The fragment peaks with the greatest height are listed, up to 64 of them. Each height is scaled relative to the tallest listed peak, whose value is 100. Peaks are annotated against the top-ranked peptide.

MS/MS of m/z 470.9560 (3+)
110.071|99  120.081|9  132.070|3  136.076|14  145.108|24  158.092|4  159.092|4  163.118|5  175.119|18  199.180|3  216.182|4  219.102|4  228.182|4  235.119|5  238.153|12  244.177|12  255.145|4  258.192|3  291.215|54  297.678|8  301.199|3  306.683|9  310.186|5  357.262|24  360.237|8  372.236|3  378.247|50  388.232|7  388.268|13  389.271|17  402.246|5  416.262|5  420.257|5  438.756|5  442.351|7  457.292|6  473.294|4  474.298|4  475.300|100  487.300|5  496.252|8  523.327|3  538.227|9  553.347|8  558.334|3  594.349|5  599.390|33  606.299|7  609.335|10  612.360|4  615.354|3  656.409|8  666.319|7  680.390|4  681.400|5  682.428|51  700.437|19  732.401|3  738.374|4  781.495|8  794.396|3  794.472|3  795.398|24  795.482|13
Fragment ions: 110.071: imm(H), 145.108: tag ion, 216.182: a1, 235.119: int. HP, 238.153: y3++, 244.177: b1, 291.215: y1, 297.678: y4-H2O++, 306.683: y4++, 357.262: b2, 360.237: y2-H2O, 378.247: y2, 442.351: a3, 457.292: y3-H2O, 475.300: y3, 594.349: y4-H2O, 599.390: b4, 612.360: y4, 682.428: b5-H2O, 700.437: b5, 781.495: b6-H2O, 794.472: y6-H2O
Best candidate: (itraq4)-VLLETVHPSK(itraq4) - 99%
PTMs: an iTRAQ 4-plex tag on the N-terminus and an iTRAQ 4-plex tag on K10; Chemical formula: C59[13C]6H111N15[15N]2O17; Precursor error: -1.7 ppm; Bonds covered: 8 of 9; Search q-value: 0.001; Species: Mus musculus; Residues the ladder does not order: L3-E4

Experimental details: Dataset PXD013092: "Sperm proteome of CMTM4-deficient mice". The sample derives from Mus musculus. Conditions of this sample: material: sperm; itraq mix: Cmtm4 knockout and wild type. The peptides result from digestion with trypsin. Measured on Q Exactive.